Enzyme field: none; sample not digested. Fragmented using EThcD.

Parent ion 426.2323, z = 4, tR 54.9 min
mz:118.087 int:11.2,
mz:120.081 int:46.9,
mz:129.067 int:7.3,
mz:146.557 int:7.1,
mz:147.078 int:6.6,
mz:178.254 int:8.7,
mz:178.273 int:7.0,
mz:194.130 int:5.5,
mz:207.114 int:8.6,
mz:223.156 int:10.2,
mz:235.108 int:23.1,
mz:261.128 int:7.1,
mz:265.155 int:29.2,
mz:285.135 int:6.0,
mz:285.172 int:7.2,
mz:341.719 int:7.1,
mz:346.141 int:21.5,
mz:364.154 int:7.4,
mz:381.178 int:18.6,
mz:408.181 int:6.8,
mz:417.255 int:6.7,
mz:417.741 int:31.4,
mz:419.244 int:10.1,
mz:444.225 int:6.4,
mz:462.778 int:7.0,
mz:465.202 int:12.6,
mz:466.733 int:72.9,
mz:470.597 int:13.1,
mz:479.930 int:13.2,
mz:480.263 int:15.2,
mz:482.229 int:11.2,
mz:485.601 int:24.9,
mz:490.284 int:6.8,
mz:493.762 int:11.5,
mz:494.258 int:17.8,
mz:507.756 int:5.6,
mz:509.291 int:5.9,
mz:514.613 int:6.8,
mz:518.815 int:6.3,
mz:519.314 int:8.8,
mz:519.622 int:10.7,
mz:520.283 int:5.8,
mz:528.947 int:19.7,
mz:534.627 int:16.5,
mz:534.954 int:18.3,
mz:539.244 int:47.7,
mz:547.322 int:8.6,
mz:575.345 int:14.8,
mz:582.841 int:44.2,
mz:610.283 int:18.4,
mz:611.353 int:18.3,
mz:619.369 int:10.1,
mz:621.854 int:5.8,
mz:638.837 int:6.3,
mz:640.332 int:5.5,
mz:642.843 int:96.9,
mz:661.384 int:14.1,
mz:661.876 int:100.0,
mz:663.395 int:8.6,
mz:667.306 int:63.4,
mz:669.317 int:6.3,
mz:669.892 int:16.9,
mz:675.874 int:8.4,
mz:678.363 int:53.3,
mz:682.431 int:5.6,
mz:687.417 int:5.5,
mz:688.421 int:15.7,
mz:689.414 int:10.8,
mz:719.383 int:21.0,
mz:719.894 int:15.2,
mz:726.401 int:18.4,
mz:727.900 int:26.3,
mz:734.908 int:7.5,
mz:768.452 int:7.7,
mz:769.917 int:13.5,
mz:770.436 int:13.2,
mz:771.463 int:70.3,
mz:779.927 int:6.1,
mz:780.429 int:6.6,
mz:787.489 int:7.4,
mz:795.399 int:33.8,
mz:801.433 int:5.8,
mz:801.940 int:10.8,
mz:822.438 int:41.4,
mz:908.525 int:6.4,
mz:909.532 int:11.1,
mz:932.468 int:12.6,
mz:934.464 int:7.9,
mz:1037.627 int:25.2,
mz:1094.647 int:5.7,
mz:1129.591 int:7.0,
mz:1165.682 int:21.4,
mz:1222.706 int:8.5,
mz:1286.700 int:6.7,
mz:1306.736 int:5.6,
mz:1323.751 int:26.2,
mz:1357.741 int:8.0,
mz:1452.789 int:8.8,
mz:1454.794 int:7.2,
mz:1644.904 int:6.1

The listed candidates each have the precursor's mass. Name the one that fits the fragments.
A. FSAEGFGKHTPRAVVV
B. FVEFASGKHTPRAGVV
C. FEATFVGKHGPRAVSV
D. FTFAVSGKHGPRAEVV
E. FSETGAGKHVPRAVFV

E

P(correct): 99%
Annotated peaks: 661.876 is z13^2, 642.843 is c12^2, 466.733 is c9^2, 771.463 is z7, 667.306 is c7, 678.363 is c13^2, 539.244 is c5, 120.081 is imm(F), 582.841 is z11^2, 795.399 is c8, 265.155 is y2, 727.900 is c14^2, 1323.751 is z13+H, 1037.627 is z9+H, 485.601 is c14^3, 235.108 is b2, 346.141 is b3-H2O, 1165.682 is z11+H, 719.383 is b14^2, 528.947 is b15^3, 381.178 is c3, 610.283 is c6, 726.401 is z14^2, 611.353 is z12^2, 669.892 is y13^2, 534.627 is c15^3, 688.421 is y6, 480.263 is b14^3 M+1, 575.345 is z5, 661.384 is y13-NH3^2, 769.917 is z15^2, 479.930 is b14^3, 932.468 is c9, 465.202 is b4, 482.229 is c4, 118.087 is y1, 909.532 is z8+H, 801.940 is c15^2 M+1, 619.369 is y12^2, 419.244 is z4, 207.114 is a2, 547.322 is z10^2, 1222.706 is z12+H, 787.489 is y7, 364.154 is b3, 129.067 is internal-GA, 1454.794 is c14, 462.778 is y8^2, 908.525 is z8, 518.815 is z9^2, 801.433 is c15^2, 1094.647 is z10+H, 507.756 is b10^2